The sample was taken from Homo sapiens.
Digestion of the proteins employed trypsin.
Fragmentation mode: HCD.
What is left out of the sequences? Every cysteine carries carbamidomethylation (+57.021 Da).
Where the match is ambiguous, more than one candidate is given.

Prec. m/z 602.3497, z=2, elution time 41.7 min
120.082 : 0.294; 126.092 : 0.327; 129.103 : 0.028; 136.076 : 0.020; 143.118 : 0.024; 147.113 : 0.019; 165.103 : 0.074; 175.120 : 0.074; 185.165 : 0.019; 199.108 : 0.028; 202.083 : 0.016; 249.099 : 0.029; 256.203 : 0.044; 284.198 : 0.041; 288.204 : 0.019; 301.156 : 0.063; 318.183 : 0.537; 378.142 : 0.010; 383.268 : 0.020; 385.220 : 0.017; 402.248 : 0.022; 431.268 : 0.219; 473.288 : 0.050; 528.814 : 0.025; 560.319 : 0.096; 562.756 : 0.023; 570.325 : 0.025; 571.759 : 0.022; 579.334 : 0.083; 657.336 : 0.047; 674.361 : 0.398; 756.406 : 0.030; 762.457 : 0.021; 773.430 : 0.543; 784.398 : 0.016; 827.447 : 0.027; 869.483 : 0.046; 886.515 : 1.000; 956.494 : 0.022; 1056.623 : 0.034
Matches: {"(+42.01)-FKLVNSANIR": "60%", "FK(+42.01)LVNSANIR": "40%"}
The fragments leave the site open.
Protein match: Nocturnin (NOCT, Q9UK39) | Residues: 245-254 | Taxon: Homo sapiens
Ions assigned, assuming the first: 120.082 [imm(F)] | 175.120 [y(1)] | 202.083 [internal-NS] | 288.204 [y(2)] | 301.156 [b(2)-NH3] | 318.183 [b(2)] | 385.220 [y(3)-NH3] | 402.248 [y(3)] | 431.268 [b(3)] | 473.288 [y(4)] | 560.319 [y(5)] | 657.336 [y(6)-NH3] | 674.361 [y(6)] | 756.406 [y(7)-NH3] | 773.430 [y(7)] | 869.483 [y(8)-NH3] | 886.515 [y(8)]